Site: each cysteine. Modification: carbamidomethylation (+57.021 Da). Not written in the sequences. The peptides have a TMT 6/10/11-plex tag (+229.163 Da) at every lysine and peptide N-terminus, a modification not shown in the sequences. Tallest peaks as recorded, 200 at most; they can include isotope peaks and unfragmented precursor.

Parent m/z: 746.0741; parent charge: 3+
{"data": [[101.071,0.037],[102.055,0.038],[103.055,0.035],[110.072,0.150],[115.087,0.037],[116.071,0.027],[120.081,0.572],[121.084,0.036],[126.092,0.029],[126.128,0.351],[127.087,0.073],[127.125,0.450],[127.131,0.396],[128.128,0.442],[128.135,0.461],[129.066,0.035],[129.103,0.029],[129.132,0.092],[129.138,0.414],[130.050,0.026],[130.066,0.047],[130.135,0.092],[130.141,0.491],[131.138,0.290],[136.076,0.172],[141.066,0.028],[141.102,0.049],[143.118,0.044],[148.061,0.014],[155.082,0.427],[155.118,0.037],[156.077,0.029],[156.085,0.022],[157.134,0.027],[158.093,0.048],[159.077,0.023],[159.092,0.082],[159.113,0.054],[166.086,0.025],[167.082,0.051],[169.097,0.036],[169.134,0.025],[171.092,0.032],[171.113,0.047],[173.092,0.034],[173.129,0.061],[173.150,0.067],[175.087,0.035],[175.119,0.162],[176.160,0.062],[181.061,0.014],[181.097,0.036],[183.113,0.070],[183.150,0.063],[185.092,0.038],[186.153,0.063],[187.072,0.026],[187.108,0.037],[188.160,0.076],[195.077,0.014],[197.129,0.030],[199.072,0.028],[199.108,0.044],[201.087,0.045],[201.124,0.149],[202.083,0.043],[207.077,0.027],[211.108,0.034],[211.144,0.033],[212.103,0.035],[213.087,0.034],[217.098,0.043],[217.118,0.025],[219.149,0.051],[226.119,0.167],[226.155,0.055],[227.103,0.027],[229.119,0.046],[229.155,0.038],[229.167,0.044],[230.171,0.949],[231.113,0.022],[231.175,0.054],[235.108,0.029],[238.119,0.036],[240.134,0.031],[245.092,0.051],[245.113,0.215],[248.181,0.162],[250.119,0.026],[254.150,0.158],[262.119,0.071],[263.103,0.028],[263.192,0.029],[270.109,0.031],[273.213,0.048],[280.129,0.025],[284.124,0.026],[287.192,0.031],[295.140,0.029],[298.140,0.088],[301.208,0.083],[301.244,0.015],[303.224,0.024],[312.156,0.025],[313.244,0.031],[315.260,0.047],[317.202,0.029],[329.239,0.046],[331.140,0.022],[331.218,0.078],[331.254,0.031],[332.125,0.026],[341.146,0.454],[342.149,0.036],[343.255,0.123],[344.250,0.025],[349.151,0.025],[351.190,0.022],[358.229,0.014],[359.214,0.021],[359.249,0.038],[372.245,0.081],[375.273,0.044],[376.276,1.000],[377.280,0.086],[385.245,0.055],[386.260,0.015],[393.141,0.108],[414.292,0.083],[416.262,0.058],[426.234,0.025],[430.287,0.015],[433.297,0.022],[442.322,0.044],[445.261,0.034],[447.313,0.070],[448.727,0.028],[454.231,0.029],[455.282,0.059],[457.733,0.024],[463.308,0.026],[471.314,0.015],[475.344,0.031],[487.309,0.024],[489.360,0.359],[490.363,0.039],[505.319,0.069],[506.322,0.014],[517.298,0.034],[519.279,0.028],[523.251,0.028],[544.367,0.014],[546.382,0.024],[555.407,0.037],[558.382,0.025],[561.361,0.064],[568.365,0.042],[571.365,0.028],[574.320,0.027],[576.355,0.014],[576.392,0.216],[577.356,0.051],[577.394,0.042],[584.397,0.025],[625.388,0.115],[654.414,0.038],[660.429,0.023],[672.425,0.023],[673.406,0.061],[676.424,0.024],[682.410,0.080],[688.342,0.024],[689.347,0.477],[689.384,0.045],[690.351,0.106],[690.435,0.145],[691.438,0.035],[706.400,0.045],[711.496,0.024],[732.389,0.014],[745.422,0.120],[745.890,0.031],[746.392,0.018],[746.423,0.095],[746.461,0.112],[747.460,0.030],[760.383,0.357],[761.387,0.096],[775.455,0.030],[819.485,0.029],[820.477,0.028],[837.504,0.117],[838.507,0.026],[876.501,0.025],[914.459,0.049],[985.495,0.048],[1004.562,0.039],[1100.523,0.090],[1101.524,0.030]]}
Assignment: TWGDAPGADLSVFNSLK [confident, 99%]
Intensity explained: 57%; Bonds covered: 13 of 16; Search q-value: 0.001; Protein match: Light harvesting protein (Lhcf46_1, R1DB89); Order not shown by the fragments: P6-G7, L10-V12
Assignments: {"376.276": "y1", "230.171": "tag ion", "120.081": "immonium F", "130.141": "tag reporter", "689.347": "b4", "128.135": "tag reporter", "341.146": "internal GDAP", "127.125": "tag reporter", "128.128": "tag reporter", "129.138": "tag reporter", "127.131": "tag reporter", "489.360": "y2", "760.383": "b5", "126.128": "tag reporter", "131.138": "tag reporter", "576.392": "y3", "226.119": "internal APG", "690.435": "y4", "837.504": "y5", "690.351": "b4+i", "761.387": "b5+i", "129.132": "tag reporter", "130.135": "tag reporter", "1100.523": "b9", "377.280": "y1+i", "159.092": "immonium W", "331.218": "b1", "673.406": "y4-NH3", "231.175": "tag ion+i", "914.459": "b7", "985.495": "b8", "577.394": "y3+i", "490.363": "y2+i", "359.249": "y1-NH3", "121.084": "immonium F+i", "342.149": "internal GDAP+i", "691.438": "y4+i", "517.298": "b2", "1101.524": "b9+i", "454.231": "internal PGADL", "820.477": "y5-NH3", "574.320": "b3", "838.507": "y5+i", "284.124": "internal DAP", "558.382": "y3-H2O", "349.151": "internal FNS", "303.224": "a1", "672.425": "y4-H2O", "331.140": "internal FNS-H2O", "732.389": "a5"}

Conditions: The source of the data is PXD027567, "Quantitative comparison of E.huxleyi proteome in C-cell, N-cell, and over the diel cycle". Source organism: Emiliania huxleyi. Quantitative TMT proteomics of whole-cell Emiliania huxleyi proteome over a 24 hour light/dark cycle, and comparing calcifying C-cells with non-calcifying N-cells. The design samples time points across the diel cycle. The protease used was trypsin. Recorded with HCD fragmentation (instrument: Q Exactive HF).